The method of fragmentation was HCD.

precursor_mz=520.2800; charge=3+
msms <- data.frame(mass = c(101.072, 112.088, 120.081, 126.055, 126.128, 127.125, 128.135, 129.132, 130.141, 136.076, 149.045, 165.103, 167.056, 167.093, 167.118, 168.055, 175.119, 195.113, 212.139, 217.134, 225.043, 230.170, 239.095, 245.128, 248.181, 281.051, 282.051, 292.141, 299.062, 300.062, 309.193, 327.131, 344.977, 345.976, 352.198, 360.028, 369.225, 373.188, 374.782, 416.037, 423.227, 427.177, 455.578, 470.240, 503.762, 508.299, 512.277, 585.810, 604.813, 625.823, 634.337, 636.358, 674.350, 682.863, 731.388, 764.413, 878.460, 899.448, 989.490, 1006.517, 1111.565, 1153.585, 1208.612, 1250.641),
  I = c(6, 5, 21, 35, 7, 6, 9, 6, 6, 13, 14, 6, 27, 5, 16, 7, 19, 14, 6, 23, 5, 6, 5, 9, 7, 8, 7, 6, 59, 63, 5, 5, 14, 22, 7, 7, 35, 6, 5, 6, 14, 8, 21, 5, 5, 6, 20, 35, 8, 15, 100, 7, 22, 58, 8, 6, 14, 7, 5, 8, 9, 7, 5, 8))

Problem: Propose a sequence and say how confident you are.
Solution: PPPPFQNQQRPPR (very high)

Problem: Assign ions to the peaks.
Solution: imm(Q) at 101.072, imm(R-NH3) at 112.088, imm(F) at 120.081, a2+ at 167.118, y1+ at 175.119, b2+ at 195.113, int(PF-CO) at 217.134, int(PF) at 245.128, y3-NH3+ at 352.198, y3+ at 369.225, int(PFQ) at 373.188, y10+++ at 423.227, y11+++ at 455.578, int(PPFQ) at 470.240, y8-NH3++ at 503.762, y4-NH3+ at 508.299, y8++ at 512.277, y9++ at 585.810, y10-NH3++ at 625.823, y10++ at 634.337, y5-NH3+ at 636.358, y11-NH3++ at 674.350, y11++ at 682.863, y12++ at 731.388, y6-NH3+ at 764.413, y7-NH3+ at 878.460, y8-NH3+ at 1006.517, y9-NH3+ at 1153.585, y10-NH3+ at 1250.641